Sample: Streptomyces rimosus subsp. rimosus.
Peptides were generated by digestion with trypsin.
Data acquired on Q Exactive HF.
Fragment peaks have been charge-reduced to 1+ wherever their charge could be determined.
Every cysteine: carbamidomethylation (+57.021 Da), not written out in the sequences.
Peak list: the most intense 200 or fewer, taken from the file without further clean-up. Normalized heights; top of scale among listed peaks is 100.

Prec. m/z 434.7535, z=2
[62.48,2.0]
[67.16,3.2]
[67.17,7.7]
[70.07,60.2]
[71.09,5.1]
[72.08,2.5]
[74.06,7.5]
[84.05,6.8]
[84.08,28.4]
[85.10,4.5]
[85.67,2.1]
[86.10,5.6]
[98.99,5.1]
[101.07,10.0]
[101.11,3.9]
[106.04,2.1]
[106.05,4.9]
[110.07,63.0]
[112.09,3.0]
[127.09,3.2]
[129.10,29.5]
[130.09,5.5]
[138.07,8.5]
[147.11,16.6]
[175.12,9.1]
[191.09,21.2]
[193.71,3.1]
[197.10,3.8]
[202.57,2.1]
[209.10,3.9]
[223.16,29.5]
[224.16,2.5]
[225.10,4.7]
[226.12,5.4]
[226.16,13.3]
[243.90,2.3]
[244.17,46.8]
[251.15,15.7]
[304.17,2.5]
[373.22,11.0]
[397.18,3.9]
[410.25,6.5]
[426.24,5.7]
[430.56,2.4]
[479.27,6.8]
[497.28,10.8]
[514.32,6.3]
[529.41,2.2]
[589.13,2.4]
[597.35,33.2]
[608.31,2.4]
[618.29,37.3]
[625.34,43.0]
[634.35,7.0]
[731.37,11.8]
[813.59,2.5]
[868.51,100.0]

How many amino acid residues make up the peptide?
The peptide is 8 residues long.

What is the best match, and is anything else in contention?
RGPVSQPK (strong, 95%)

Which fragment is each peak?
[(868.51, "prec"), (70.07, "imm P"), (244.17, "y2"), (625.34, "b6"), (597.35, "a6"), (129.10, "y1-H2O"), (84.08, "imm K-NH3"), (147.11, "y1"), (226.16, "y2-H2O"), (497.28, "b5"), (101.07, "imm Q"), (479.27, "b5-H2O"), (84.05, "imm Q-NH3"), (410.25, "b4"), (426.24, "prec-NH3++"), (130.09, "y1-NH3"), (101.11, "imm K"), (197.10, "b2-NH3"), (112.09, "imm R-NH3"), (304.17, "b6-H2O++"), (72.08, "imm V"), (608.31, "b6-NH3")]

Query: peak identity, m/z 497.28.
The signal at m/z 497.28 is annotated b5: the first 5 residues (RGPVS), charge 1+.

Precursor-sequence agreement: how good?
Computed m/z 434.7536, giving -0.2 ppm error.

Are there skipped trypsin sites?
1, located after R1.